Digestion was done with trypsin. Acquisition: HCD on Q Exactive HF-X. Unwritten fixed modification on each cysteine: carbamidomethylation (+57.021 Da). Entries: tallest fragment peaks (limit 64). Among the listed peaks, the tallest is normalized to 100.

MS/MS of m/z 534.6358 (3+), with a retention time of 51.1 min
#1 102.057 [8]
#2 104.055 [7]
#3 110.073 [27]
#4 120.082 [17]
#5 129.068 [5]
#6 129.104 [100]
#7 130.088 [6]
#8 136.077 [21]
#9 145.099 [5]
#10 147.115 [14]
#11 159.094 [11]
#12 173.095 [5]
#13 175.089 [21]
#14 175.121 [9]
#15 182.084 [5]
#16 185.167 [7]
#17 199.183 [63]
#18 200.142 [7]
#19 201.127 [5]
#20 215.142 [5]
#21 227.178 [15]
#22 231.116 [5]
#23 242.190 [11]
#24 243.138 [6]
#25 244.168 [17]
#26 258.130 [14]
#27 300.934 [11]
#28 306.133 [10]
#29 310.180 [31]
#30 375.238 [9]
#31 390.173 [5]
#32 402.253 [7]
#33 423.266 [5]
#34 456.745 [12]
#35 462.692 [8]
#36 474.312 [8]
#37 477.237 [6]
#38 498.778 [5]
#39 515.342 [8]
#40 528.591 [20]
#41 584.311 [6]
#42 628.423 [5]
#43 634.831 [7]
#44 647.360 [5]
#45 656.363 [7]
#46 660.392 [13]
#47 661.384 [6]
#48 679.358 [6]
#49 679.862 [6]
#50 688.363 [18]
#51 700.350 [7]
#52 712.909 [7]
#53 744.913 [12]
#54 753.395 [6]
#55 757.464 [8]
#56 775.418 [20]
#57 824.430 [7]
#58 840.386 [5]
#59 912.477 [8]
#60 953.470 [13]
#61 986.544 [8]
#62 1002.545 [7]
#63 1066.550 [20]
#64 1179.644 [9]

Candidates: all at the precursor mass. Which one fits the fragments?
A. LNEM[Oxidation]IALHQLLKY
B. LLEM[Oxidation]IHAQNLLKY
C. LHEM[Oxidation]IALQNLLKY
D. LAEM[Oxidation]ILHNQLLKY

Candidate B: LLEM[Oxidation]IHAQNLLKY. The matched b and y ions number 4 for A, 9 for B, 5 for C and 5 for D.

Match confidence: confident
Fragment matches: a2+ = 199.183, y2+ = 310.180, Imm-H = 110.073, Imm-Y = 136.077, b9+ = 1066.550, y11++ = 688.363, b2+ = 227.178, y12++ = 744.913, b10+ = 1179.644, Imm-E = 102.057, y8+ = 986.544, y11-CH4SO++ = 656.363, b7+ = 824.430, Imm-M = 104.055, b9-CH4SO+ = 1002.545, y12-CH4SO++ = 712.909, y11-NH3++ = 679.862, y11-H2O++ = 679.358, b6+ = 753.395, int LEM[Oxidation] = 390.173, y3+ = 423.266, y1+ = 182.084